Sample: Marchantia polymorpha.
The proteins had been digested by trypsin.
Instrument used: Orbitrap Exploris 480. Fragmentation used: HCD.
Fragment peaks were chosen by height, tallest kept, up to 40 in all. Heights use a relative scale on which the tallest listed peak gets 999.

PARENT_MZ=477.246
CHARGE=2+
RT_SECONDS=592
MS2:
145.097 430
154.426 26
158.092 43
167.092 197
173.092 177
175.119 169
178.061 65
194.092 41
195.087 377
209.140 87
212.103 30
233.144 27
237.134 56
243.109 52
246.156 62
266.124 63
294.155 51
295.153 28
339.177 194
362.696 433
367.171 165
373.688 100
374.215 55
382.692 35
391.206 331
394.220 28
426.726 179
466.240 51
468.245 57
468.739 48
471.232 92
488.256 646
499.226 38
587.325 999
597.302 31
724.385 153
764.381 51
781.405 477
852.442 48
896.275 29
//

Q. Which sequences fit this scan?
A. TAGHVNQAR (confidence 99%)

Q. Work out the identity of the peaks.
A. [(145.10, "a2"), (158.09, "y1-NH3"), (167.09, "internal GH-CO"), (173.09, "b2"), (175.12, "y1"), (195.09, "internal GH"), (209.14, "internal HV-CO"), (212.10, "b3-H2O"), (237.13, "internal HV"), (243.11, "internal NQ"), (246.16, "y2"), (266.12, "internal AGH"), (294.16, "internal GHV"), (339.18, "a4"), (362.70, "y6^2"), (367.17, "b4"), (374.22, "y3"), (382.69, "y7-NH3^2"), (391.21, "y7^2"), (426.73, "y8^2"), (466.24, "b5"), (468.25, "precursor-H2O^2"), (468.74, "precursor-NH3^2"), (471.23, "y4-NH3"), (488.26, "y4"), (587.33, "y5"), (724.39, "y6"), (764.38, "y7-NH3"), (781.41, "y7"), (852.44, "y8")]